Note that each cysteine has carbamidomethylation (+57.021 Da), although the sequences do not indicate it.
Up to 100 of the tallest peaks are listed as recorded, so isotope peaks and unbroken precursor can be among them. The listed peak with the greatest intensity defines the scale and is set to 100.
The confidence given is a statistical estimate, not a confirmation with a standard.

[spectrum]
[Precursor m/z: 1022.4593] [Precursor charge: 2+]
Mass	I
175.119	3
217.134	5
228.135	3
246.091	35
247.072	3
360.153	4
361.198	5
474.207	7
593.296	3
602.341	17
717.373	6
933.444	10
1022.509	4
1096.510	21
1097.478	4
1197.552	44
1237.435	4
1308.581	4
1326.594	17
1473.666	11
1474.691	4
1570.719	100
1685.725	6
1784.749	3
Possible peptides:
#1 MNLDPFETYTDDQIWR: very strong, 99%
PTMs: none | Chemical formula: C91H130N22O30S | Monoisotopic mass: 2042.9044 Da | Share of listed intensity explained: 89% | Backbone bonds with an ion: 11 of 15 | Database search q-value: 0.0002 | Neutral mass: 2042.904 Da
Ions assigned: 175.119 (y1+) | 361.198 (y2+) | 602.341 (y4+) | 717.373 (y5+) | 933.444 (y7+) | 1096.510 (y8+) | 1197.552 (y9+) | 1326.594 (y10+) | 1473.666 (y11+) | 1570.719 (y12+) | 246.091 (b2+) | 474.207 (b4+) | 1308.581 (y10-H2O+) | 228.135 (int(NL)) | 360.153 (int(DPF))

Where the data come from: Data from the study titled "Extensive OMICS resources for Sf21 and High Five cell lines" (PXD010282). Species listed for the study: Spodoptera frugiperda and Trichoplusia ni. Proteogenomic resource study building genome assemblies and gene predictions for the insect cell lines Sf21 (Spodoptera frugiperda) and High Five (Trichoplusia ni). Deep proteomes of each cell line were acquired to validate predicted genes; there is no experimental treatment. Sample conditions: strain: High Five; material: cells; extract: tryptic peptides, high pH reversed-phase prefractionated; method: MaxQuant Andromeda peak list, HCD FTMS. Proteins were proteolysed with trypsin. The peak lists were processed by MaxQuant, which moves fragments of known charge to their 1+ m/z.